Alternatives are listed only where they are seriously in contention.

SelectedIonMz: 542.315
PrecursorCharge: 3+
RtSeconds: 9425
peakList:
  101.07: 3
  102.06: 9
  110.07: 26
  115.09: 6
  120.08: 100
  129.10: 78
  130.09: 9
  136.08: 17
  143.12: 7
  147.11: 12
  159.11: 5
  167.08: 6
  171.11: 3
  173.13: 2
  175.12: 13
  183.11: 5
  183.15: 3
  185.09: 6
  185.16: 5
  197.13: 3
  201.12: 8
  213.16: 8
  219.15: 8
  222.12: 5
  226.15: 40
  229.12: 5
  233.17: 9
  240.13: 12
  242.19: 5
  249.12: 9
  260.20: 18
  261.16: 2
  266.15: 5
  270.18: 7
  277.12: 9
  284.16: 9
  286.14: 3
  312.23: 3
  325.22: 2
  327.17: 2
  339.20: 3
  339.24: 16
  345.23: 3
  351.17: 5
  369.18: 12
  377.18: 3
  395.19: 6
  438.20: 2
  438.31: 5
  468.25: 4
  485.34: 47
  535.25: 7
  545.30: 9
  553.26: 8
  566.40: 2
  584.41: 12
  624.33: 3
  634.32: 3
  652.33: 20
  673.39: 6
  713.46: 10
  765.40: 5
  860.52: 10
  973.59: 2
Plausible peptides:
- (-17.03)-QKEPSVLFEVPKLK - firm
Theoretical neutral mass: 1623.9236 Da
Matched intensity: 77%
Backbone bonds with an ion: 10 of 13
Source protein: Synaptotagmin-like protein 4 (SYTL4, Q96C24)
Species: Homo sapiens
Precursor neutral mass: 1623.923 Da
Residues the ladder does not order: Q1-K2, P4-S5, P11-K12
Annotation:
mz,ion
147.11,y1
260.20,y2
485.34,y4
584.41,y5
713.46,y6
860.52,y7
240.13,b2
369.18,b3
185.09,b3^2
553.26,b5
652.33,b6
129.10,y1-H2O
130.09,y1-NH3
242.19,y2-H2O
222.12,b2-H2O
351.17,b3-H2O
535.25,b5-H2O
634.32,b6-H2O
624.33,a6
185.16,internal VL-CO
197.13,internal VP
201.12,internal EV-CO
213.16,internal VL
226.15,internal PK
229.12,internal EV
233.17,internal LF-CO
249.12,internal FE-CO
261.16,internal LF
266.15,internal PSV-H2O
277.12,internal FE
284.16,internal PSV
325.22,internal VPK
339.24,internal PKL
438.31,internal VPKL
101.07,immonium Q
102.06,immonium E
120.08,immonium F

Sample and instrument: The origin of the sample is Homo sapiens. For digestion, trypsin was used. Fragmentation: HCD.